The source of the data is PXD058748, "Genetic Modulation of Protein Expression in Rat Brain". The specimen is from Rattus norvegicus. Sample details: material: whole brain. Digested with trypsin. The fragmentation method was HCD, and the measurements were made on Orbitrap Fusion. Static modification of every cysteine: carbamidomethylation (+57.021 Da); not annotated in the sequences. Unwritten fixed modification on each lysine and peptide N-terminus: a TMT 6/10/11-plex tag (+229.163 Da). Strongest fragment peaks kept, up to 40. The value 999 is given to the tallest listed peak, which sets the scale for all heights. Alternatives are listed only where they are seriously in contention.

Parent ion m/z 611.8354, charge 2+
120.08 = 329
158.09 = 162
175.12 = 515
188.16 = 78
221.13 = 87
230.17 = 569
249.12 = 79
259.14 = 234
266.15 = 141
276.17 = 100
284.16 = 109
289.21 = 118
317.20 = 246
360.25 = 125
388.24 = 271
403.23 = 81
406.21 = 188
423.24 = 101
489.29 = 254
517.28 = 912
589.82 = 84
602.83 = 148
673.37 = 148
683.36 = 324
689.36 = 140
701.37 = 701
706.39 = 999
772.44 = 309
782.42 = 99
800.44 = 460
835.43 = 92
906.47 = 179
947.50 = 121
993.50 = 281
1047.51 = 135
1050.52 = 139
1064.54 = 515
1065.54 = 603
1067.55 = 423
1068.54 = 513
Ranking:
1) SAEPSVFTR - 0.99
Mods: only the fixed ones; Formula: C51[13C]4H88N13[15N]O17; Calculated mass: 1221.6556 Da; Matched intensity: 74%; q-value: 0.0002; Measured neutral mass: 1221.656 Da
Peak identities:
120.08,imm(F)
158.09,y1-17
175.12,y1
221.13,int FT-28
230.17,tag ion
249.12,int FT
259.14,y2-17
266.15,int PSV-18
276.17,y2
284.16,int PSV
289.21,a1
317.20,b1
360.25,a2
388.24,b2
406.21,y3-17
423.24,y3
489.29,a3
517.28,b3
602.83,precursor-18(2+)
673.37,a5
683.36,b5-18
689.36,y6-17
701.37,b5
706.39,y6
772.44,a6
782.42,b6-18
800.44,b6
835.43,y7
906.47,y8
947.50,b7